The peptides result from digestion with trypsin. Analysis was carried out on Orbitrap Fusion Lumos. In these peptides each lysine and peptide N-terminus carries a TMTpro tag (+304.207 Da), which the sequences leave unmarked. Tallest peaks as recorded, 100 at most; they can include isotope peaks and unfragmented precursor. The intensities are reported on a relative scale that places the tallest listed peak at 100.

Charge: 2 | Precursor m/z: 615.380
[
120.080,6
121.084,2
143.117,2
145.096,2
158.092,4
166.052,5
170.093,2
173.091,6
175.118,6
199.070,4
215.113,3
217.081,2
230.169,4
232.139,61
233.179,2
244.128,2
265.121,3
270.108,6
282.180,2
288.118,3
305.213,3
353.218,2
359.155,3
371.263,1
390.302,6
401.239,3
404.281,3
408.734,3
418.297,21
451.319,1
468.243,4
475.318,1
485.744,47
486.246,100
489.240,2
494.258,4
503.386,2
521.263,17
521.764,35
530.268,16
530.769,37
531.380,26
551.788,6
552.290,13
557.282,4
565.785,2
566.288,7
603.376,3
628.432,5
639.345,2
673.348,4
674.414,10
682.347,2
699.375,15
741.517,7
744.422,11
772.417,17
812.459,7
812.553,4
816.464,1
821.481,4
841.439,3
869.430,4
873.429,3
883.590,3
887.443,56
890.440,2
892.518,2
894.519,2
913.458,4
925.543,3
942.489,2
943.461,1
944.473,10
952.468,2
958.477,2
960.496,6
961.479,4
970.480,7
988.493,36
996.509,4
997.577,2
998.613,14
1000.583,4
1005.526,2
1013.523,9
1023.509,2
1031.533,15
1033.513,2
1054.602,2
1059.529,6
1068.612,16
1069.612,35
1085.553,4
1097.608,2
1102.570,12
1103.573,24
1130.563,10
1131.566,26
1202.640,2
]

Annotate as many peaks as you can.
y(1) = 175.118; y(2) = 232.139; y(5) = 489.240; y(7) = 699.375; y(8) = 812.459; b(1) = 418.297; b(2) = 531.380; b(3) = 628.432; b(4) = 741.517; b(5) = 812.553; b(6) = 883.590; b(7) = 998.613; y(1)-NH3 = 158.092; y(2)-NH3 = 215.113; y(7)-NH3 = 682.347; a(1) = 390.302; a(2) = 503.386; internal PLA = 282.180; internal PLAA = 353.218; internal PLAAN(deam) = 468.243; tag ion = 305.213

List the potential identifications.
- LLPLAAN(deam)GR | 0.99

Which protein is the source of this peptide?
UPF0598 protein C8orf82 homolog (Q8VE95), residues 147 to 155.

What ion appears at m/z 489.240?
m/z 489.240 is identified as y(5), representing the last 5 residues (AANGR), charge 1+.

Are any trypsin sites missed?
No site was missed.

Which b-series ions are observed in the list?
b1, b2, b3, b4, b5, b6 and b7.